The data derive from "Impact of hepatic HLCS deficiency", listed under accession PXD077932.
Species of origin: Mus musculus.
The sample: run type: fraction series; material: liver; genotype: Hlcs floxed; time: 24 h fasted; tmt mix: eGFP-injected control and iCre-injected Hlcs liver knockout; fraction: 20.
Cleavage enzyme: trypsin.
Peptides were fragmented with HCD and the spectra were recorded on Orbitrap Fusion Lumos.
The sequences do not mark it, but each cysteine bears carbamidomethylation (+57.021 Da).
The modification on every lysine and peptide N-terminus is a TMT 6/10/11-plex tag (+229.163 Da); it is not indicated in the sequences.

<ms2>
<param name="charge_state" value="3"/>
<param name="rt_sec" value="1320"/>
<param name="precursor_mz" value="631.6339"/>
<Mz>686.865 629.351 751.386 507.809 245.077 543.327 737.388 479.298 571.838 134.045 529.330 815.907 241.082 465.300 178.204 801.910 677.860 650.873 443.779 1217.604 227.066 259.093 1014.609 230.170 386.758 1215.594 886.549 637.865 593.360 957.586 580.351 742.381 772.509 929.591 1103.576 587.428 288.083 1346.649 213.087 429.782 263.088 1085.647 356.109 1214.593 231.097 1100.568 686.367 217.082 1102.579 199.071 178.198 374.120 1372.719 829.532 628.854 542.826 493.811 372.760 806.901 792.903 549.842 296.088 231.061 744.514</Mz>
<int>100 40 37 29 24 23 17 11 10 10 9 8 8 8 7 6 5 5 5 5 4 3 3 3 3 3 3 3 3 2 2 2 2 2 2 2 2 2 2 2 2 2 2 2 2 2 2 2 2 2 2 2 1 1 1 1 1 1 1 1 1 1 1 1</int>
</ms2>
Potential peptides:
1. KGQGGAGAGDDEEED: high
Molecular formula: C70[13C]8H123N19[15N]2O33
Error: -0.1 ppm
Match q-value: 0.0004
Protein match: Small ribosomal subunit protein uS4 (Rps9, Q6ZWN5)
Protein's organism: Mus musculus
Observed mass: 1891.880 Da
Ion assignments: y(1) at 134.045; y(2) at 263.088; b(1) at 587.428; b(3) at 772.509; b(3)²⁺ at 386.758; b(4) at 829.532; b(5) at 886.549; b(5)²⁺ at 443.779; b(6) at 957.586; b(6)²⁺ at 479.298; b(7) at 1014.609; b(7)²⁺ at 507.809; b(8) at 1085.647; b(8)²⁺ at 543.327; b(9)²⁺ at 571.838; b(10)²⁺ at 629.351; b(11) at 1372.719; b(11)²⁺ at 686.865; b(12)²⁺ at 751.386; b(13)²⁺ at 815.907; y(2)-H2O at 245.077; y(3)-H2O at 374.120; b(11)-H2O²⁺ at 677.860; b(12)-H2O²⁺ at 742.381; b(13)-H2O²⁺ at 806.901; a(3) at 744.514; a(6) at 929.591; internal-DD at 231.061; internal-EE-CO at 231.097; internal-EE-H2O at 241.082; internal-EE at 259.093; internal-GDD at 288.083; whole tag at 230.170